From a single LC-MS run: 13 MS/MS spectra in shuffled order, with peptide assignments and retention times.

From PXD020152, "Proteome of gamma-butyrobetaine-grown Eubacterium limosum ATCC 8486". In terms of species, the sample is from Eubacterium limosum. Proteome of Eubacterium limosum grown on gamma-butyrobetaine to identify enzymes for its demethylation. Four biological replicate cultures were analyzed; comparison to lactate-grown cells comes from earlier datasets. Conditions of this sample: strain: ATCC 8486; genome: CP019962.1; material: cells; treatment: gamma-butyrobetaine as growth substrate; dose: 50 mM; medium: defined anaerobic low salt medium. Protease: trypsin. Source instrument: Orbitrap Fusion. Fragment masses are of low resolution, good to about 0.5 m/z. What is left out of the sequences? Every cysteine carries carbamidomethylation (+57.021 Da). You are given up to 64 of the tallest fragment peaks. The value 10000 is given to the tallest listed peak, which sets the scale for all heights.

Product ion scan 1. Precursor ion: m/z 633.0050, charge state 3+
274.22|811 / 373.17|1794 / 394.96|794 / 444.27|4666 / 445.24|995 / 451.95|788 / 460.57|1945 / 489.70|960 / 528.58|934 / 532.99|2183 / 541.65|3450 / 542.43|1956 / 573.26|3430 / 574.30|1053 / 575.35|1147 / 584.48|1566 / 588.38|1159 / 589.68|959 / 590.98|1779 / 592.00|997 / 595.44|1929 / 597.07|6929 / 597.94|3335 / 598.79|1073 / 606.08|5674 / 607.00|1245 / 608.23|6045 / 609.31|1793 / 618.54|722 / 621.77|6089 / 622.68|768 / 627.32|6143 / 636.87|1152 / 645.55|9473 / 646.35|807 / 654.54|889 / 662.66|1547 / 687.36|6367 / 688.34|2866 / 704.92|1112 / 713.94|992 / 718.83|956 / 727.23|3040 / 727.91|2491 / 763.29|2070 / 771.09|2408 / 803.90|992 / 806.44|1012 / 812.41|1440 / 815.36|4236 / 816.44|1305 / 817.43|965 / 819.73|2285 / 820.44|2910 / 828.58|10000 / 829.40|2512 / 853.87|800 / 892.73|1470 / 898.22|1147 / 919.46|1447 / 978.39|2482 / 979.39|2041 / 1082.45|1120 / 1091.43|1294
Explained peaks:
y2 274.22
y3 373.17
y4 444.27
y5 573.26
y6 687.36
y7 815.36
y8 978.39
y8^2 489.70
y9 1091.43
y10^2 597.07
y11^2 645.55
y12^2 713.94
y13^2 771.09
y14^2 828.58
y15^2 892.73
b5 608.23
b7 806.44
b8 919.46
b9 1082.45
b9^2 541.65
b10^2 606.08
b12^2 727.23
b13^2 763.29
b14^2 812.41
b8-17^2 451.95
prec-18^3 627.32
y4+i 445.24
y5+i 574.30
b5+i 609.31
y6+i 688.34
y7+i 816.44
Ranking:
- IKDNHPTLYQNEAVVR | very strong, 99%
Recorded at 23.3 min

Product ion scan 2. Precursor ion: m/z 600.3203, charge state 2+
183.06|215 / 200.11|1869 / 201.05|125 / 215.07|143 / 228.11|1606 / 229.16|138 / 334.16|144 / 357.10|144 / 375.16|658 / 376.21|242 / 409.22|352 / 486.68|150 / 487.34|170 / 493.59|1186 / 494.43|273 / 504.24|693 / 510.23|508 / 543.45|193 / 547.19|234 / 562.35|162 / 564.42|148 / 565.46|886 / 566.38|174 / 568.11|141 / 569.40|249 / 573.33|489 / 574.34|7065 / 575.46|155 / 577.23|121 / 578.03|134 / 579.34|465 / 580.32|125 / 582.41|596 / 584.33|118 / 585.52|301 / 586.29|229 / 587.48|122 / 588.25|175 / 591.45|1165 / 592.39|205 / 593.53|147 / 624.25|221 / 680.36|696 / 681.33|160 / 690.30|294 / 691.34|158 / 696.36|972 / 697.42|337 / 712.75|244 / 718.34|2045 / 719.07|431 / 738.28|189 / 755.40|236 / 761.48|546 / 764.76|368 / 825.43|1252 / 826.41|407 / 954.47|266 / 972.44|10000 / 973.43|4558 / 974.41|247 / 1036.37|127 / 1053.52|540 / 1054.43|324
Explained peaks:
y3 409.22
y4 510.23
y6 696.36
y7 825.43
y8 972.44
b2 228.11
b3 375.16
b4 504.24
b6 690.30
b9 1053.52
y5-18 579.34
a2 200.11
prec-18^2 591.45
b3+i 376.21
b6+i 691.34
y6+i 697.42
y7+i 826.41
y8+i 973.43
b9+i 1054.43
Ranking:
- NIFEVSTYVK | very strong, 99%
Recorded at 31.5 min

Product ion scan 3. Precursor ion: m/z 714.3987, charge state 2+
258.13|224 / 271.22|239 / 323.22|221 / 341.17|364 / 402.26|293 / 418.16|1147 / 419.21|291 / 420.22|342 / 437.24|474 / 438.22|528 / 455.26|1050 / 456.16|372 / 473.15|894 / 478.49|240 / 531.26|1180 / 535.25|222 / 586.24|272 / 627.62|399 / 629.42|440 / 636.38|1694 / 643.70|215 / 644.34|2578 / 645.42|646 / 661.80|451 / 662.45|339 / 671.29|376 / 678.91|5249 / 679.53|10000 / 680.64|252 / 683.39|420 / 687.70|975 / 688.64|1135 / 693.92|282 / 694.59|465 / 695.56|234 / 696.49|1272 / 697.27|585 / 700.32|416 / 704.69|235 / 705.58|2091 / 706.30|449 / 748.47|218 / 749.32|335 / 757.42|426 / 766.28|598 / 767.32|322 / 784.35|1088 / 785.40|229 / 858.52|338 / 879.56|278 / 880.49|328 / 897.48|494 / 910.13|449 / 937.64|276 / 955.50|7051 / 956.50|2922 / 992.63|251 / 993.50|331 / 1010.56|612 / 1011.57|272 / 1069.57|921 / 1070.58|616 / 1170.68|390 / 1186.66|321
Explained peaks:
y3 418.16
y4 531.26
y5 644.34
y6 757.42
y7 858.52
y8 955.50
y9 1069.57
y9^2 535.25
y10 1170.68
y11^2 636.38
b3 258.13
b5 473.15
b7 671.29
b8 784.35
b9 897.48
b10 1010.56
b4-18 341.17
b5-18 455.26
b9-18 879.56
b9-17 880.49
b10-18 992.63
b10-17 993.50
prec-18^2 705.58
y3+i 419.21
y5+i 645.42
b8+i 785.40
y8+i 956.50
b10+i 1011.57
y9+i 1070.58
Ranking:
- GVTTNPTILLNER | very strong, 99%
Recorded at 29.3 min

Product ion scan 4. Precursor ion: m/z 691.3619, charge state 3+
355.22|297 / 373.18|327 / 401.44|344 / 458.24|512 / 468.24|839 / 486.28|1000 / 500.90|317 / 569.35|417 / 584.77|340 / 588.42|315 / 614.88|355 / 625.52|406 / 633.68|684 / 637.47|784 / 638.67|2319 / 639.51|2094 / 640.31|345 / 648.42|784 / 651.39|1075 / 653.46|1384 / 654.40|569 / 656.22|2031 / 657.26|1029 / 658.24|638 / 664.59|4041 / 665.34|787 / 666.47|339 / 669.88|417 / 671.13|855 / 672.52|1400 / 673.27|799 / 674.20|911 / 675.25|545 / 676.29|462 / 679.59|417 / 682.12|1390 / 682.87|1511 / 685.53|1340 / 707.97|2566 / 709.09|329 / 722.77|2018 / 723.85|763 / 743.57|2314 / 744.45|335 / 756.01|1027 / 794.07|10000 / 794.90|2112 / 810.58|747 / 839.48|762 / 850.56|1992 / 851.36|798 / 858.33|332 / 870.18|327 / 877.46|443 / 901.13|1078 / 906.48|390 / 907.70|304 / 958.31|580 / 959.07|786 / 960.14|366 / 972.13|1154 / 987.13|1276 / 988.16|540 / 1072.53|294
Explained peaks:
y6 674.20
y10 1072.53
y11^2 614.88
y12^2 672.52
y13^2 707.97
y14^2 743.57
y15^2 794.07
y16^2 850.56
y17^2 901.13
y19^2 987.13
b4 373.18
b5 486.28
b10^2 500.90
b12^2 584.77
b4-18 355.22
b5-18 468.24
b6-18 569.35
prec-18^3 685.53
Ranking:
- VGDTITAADRPATEPLPGYK | very strong, 99%
Recorded at 26.5 min

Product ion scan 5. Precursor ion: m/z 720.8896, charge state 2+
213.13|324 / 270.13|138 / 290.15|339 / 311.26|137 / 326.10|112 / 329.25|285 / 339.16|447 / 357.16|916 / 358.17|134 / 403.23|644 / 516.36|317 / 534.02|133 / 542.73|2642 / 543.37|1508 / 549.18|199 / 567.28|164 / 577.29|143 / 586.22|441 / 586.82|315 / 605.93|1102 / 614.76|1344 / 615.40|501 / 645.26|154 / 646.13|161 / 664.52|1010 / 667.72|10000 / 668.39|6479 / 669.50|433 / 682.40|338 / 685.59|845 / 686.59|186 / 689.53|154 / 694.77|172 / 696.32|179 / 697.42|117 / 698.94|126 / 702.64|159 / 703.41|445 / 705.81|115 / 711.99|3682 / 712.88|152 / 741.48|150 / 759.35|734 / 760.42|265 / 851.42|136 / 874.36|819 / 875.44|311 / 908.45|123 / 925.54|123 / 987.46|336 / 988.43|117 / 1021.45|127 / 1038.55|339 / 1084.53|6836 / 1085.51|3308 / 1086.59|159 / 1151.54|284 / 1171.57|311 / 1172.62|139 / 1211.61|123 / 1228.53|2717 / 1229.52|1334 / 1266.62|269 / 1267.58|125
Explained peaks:
y2 290.15
y3 403.23
y4 516.36
y6 759.35
y7 874.36
y8 987.46
y9 1084.53
y9^2 542.73
y10 1171.57
y10^2 586.22
y11 1228.53
y11^2 614.76
y12^2 664.52
b2 213.13
b4 357.16
b6 567.28
b7 682.40
b10 1038.55
b11 1151.54
b12 1266.62
y11-18^2 605.93
b4-18 339.16
a4 329.25
prec-18^2 711.99
b4+i 358.17
y6+i 760.42
y7+i 875.44
y8+i 988.43
y9+i 1085.51
y10+i 1172.62
y11+i 1229.52
b12+i 1267.58
Ranking:
- LVGSPLDNEIIDR | very strong, 99%
Recorded at 30.2 min

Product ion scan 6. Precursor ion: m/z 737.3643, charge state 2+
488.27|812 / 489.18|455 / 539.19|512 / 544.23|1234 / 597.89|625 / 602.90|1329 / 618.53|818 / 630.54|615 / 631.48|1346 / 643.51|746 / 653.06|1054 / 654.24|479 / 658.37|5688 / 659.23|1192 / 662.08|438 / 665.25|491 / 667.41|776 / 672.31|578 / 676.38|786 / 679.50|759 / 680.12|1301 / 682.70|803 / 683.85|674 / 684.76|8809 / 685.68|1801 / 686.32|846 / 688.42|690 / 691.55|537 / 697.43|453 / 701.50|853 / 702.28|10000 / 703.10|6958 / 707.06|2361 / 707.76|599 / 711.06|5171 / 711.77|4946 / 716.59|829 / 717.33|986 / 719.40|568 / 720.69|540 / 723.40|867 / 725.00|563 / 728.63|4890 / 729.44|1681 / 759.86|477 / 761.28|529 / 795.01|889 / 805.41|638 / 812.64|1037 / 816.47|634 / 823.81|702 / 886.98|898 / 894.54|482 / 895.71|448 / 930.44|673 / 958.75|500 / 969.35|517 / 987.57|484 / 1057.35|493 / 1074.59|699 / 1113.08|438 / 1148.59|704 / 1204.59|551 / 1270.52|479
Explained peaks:
y6 544.23
y7 658.37
y12 1204.59
y12^2 602.90
b6 618.53
b7 717.33
b8 816.47
b9 930.44
b10 987.57
b13 1270.52
b10-18 969.35
prec-18^2 728.63
y7+i 659.23
Ranking:
- VAVMGCVVNGPGEGK | very strong, 99%
Recorded at 26.7 min

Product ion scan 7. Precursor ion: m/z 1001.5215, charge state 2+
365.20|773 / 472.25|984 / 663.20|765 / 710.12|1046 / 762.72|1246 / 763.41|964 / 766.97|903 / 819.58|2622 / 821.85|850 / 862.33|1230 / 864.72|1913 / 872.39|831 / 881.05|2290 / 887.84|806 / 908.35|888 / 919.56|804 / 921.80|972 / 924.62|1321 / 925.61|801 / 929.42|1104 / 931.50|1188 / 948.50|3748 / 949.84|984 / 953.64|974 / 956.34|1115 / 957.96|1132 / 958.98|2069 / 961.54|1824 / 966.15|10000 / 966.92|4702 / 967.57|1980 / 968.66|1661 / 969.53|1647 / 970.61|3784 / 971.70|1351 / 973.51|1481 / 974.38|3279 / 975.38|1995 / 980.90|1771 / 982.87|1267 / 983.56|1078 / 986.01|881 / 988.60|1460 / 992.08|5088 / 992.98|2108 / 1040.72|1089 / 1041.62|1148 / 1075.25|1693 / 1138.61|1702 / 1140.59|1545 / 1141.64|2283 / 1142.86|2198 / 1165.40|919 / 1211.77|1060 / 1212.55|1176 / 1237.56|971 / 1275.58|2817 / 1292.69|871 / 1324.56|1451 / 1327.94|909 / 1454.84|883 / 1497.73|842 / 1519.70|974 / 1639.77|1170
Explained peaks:
y3 365.20
y8 862.33
y10 1138.61
y11 1275.58
y15^2 881.05
b7 864.72
b9 1140.59
b10 1211.77
b11 1324.56
b11^2 663.20
b14^2 819.58
y9-18 973.51
prec-18^2 992.08
Ranking:
- LKEINEHFEALEAIMSK | very strong, 99%
Recorded at 31.9 min

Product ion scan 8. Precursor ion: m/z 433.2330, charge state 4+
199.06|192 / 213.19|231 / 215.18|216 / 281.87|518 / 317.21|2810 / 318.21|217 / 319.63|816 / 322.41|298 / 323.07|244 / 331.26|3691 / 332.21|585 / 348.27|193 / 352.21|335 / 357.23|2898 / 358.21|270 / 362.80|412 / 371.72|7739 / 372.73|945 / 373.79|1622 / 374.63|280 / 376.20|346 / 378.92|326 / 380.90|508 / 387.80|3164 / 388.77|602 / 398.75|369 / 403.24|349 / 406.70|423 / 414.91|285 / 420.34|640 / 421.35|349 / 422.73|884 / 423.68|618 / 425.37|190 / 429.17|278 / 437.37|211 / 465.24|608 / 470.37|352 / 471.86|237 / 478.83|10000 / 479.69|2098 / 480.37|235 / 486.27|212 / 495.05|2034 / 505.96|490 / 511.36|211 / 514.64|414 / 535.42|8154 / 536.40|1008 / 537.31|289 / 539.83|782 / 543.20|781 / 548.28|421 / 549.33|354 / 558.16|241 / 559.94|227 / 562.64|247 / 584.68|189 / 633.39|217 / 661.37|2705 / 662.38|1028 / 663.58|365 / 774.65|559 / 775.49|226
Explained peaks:
y5 558.16
y7^2 371.72
y9^2 478.83
y9^3 319.63
y10^2 535.42
y10^3 357.23
y12^3 422.73
b2 215.18
b3 352.21
b4 465.24
b6 661.37
b6^2 331.26
b7^2 387.80
b9^2 495.05
b6+i 662.38
Ranking:
- LTHLPVIVDPSHGCGK | very strong, 99%
Recorded at 25.8 min

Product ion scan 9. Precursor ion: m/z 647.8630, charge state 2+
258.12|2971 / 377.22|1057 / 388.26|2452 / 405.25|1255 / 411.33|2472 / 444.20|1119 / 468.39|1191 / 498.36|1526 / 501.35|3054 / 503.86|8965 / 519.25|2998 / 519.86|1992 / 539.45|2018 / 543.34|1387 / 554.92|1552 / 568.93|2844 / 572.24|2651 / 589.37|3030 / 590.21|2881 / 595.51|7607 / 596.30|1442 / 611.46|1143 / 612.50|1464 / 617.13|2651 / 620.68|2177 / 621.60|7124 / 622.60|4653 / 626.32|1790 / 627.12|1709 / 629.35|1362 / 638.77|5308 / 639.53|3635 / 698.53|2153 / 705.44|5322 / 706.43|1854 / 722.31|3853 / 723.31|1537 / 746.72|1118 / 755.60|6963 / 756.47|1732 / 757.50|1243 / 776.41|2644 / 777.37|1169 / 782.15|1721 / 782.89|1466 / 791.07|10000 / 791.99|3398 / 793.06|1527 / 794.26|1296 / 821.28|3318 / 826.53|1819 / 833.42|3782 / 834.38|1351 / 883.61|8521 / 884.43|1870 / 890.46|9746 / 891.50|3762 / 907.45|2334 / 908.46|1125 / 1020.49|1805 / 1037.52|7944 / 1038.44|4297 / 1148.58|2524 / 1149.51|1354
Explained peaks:
y3 388.26
y4 501.35
y6 705.44
y7 776.41
y8 833.42
y9 890.46
y10 1037.52
y11^2 568.93
b3 258.12
b4 405.25
b6 519.25
b10 907.45
b11 1020.49
b12 1148.58
b5-18 444.20
b7-18 572.24
b8-18 629.35
a4 377.22
prec-18^2 638.77
y6+i 706.43
y7+i 777.37
y8+i 834.38
y9+i 891.50
b10+i 908.46
y10+i 1038.44
b12+i 1149.51
Ranking:
- TGVFGGAGFILQK | very strong, 99%
Recorded at 32.8 min

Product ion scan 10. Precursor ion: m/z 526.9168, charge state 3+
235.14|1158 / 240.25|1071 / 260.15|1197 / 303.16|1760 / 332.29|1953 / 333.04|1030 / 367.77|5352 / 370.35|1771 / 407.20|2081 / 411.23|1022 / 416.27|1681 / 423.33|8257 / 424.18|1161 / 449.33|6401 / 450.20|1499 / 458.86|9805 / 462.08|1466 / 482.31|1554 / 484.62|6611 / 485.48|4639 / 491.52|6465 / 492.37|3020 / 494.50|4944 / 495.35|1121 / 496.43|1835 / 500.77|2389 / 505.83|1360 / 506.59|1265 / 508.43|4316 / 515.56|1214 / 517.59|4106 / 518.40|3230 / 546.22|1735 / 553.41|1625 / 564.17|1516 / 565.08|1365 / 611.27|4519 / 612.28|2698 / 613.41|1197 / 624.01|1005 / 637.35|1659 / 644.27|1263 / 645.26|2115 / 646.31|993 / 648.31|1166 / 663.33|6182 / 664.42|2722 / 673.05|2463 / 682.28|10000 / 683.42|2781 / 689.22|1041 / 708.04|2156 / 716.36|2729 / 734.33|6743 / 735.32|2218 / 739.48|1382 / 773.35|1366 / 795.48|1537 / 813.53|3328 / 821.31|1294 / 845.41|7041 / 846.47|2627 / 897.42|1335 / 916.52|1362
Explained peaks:
y5 611.27
y6 682.28
y7 845.41
y7^2 423.33
y8 916.52
y8^2 458.86
y9^2 508.43
y12^2 673.05
b2 235.14
b5 564.17
b6 663.33
b7 734.33
b7^2 367.77
b8 897.42
b8^2 449.33
b9^2 484.62
b11^2 624.01
b5-18 546.22
b6-18 645.26
b7-18 716.36
b6-18+i 646.31
b6+i 664.42
y6+i 683.42
b7+i 735.32
y7+i 846.47
Ranking:
- SFDDVVAYADYSVK | very strong, 99%
Recorded at 32.8 min

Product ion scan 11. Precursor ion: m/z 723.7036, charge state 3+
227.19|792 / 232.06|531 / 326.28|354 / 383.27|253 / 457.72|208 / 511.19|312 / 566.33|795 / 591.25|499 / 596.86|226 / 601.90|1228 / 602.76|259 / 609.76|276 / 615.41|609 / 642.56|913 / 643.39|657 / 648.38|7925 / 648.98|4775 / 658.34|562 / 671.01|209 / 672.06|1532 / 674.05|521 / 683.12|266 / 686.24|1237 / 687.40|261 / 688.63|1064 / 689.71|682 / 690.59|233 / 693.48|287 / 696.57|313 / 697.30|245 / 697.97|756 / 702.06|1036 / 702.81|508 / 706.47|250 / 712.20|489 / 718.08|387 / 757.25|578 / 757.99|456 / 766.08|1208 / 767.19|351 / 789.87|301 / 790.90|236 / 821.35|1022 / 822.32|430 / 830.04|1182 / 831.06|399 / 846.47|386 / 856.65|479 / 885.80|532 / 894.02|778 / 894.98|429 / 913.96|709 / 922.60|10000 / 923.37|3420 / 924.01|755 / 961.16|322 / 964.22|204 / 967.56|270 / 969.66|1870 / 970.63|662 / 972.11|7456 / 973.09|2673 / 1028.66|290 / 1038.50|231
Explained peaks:
y2 232.06
y5 591.25
y10^2 566.33
y11^2 601.90
y12^2 658.34
y13^2 702.06
y14^2 766.08
y15^2 830.04
y16^2 894.02
y17^2 922.60
y18^2 972.11
y18^3 648.38
y19^2 1028.66
y19^3 686.24
b2 227.19
b3 326.28
b4 383.27
b9 967.56
b10 1038.50
b15^2 789.87
b16^2 846.47
b18^2 969.66
y18-18^3 642.56
y15-17^2 or y15-18^2 821.35
Ranking:
- LLVGQQQSIAGCHSVIMDGR | very strong, 99%
Recorded at 27.9 min

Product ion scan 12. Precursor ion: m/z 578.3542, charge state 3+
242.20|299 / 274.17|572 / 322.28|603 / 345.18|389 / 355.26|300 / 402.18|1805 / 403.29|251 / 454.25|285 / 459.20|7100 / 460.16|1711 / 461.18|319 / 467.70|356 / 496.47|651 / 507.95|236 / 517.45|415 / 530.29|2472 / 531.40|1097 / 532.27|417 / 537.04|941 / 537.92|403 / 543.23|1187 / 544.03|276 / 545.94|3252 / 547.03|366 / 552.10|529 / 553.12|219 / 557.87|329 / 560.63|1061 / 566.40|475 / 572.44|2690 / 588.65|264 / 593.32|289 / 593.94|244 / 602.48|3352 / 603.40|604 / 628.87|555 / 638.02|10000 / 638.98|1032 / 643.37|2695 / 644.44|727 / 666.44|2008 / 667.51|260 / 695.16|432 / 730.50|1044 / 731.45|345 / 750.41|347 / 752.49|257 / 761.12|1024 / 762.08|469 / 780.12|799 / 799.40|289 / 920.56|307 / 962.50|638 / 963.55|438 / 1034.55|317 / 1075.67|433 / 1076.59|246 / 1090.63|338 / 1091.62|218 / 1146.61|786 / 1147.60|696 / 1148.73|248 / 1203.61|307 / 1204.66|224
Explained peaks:
y2 274.17
y3 345.18
y4 402.18
y5 459.20
y6 530.29
y7 643.37
y9 799.40
y17^2 761.12
b4 454.25
b11^2 496.47
b12 1090.63
b12^2 545.94
b13 1203.61
b13^2 602.48
b14^2 638.02
b15^2 666.44
b17^2 730.50
b18^2 780.12
b12-18^2 537.04
prec-18^3 572.44
y4+i 403.29
y5+i 460.16
y6+i 531.40
y7+i 644.44
b12+i 1091.62
b13+i 1204.66
Ranking:
- VLLKPAGPGTGVIAGGAVR | very strong, 99%
Recorded at 26.8 min

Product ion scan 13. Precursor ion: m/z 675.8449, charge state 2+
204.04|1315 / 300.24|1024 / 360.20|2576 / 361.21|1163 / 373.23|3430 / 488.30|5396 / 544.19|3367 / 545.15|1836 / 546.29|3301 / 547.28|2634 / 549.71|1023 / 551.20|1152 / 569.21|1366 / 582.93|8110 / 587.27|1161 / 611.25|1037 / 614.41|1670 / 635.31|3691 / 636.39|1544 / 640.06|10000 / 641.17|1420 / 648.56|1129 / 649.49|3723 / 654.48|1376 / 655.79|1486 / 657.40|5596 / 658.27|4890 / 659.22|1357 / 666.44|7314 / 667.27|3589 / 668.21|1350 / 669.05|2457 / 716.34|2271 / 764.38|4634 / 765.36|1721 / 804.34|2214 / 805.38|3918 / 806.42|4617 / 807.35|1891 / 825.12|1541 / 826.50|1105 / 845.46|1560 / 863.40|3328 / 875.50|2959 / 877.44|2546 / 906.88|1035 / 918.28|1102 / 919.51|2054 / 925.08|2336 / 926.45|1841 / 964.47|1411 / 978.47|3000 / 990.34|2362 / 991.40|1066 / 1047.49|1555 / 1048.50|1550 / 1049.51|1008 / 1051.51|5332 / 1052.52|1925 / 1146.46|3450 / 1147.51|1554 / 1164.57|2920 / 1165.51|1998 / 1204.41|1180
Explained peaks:
y3 373.23
y4 488.30
y5 635.31
y6 764.38
y7 877.44
y8 964.47
y9 1051.51
y10 1164.57
y10^2 582.93
b3 300.24
b6 587.27
b7 716.34
b8 863.40
b9 978.47
b8-18 845.46
y5+i 636.39
y6+i 765.36
y9+i 1052.52
y10+i 1165.51
Ranking:
- SVISSLEFDPEK | very strong, 99%
Recorded at 31.5 min